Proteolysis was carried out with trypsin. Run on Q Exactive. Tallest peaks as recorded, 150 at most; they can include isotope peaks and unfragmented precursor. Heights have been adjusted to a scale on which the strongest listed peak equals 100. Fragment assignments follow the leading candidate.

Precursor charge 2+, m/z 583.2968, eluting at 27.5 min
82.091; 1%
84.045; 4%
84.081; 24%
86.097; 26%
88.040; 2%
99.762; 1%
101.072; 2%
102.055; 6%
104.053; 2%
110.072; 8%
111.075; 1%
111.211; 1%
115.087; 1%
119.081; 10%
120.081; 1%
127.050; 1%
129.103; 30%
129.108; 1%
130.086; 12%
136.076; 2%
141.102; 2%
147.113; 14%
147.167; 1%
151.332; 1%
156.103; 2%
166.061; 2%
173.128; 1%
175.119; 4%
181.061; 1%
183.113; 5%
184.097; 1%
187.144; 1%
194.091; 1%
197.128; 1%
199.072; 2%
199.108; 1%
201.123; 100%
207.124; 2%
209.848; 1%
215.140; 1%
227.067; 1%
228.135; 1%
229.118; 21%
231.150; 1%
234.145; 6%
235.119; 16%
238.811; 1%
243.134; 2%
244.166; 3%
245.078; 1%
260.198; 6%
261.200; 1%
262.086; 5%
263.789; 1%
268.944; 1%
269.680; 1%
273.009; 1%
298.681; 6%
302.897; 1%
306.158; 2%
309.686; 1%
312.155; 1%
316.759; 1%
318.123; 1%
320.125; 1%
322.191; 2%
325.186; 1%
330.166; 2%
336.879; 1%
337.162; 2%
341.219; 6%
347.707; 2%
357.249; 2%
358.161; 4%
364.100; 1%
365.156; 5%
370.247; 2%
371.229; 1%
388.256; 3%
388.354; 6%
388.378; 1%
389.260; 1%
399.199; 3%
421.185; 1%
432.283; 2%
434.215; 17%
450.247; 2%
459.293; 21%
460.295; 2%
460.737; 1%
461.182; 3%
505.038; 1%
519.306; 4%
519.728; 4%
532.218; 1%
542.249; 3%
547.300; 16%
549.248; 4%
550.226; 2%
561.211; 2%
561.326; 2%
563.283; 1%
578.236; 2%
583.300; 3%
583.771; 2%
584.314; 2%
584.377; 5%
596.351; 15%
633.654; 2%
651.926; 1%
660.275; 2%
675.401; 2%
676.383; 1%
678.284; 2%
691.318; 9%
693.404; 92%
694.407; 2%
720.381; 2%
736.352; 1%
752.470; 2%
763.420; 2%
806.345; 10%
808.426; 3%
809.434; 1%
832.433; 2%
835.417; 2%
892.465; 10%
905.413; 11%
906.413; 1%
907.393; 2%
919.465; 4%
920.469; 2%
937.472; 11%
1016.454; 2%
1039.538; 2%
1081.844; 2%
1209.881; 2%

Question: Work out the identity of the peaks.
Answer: 147.113 y1 +K, 260.198 y2 +I, 388.256 y3 +Q, 459.293 y4 +A, 596.351 y5 +H, 298.681 y5^2, 693.404 y6 +P, 808.426 y7 +D, 937.472 y8 +E, 229.118 b2 +DL, 358.161 b3 +E, 129.103 y1-18, 130.086 y1-17, 370.247 y3-18, 371.229 y3-17, 676.383 y6-17, 919.465 y8-18, 88.040 a1, 201.123 a2, 330.166 a3, 583.300 p^2, 207.124 internal PH-28, 215.140 internal LE-28, 227.067 internal ED-18, 235.119 internal PH, 243.134 internal LE, 245.078 internal ED, 306.158 internal PHA, 337.162 internal HAQ, 421.185 internal DPHA, 434.215 internal PHAQ, 450.247 internal HAQI, 547.300 internal PHAQI, 84.045 Imm-E-18, 84.081 Imm-K-17, 86.097 Imm-L/I, 101.072 Imm-Q, 102.055 Imm-E, 110.072 Imm-H, 111.075 Imm-H M+1, 261.200 y2 M+1, 389.260 y3 M+1, 460.295 y4 M+1, 694.407 y6 M+1, 809.434 y7 M+1, 920.469 y8-18 M+1

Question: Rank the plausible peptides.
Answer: DLEDPHAQIK
Confidence: 0.99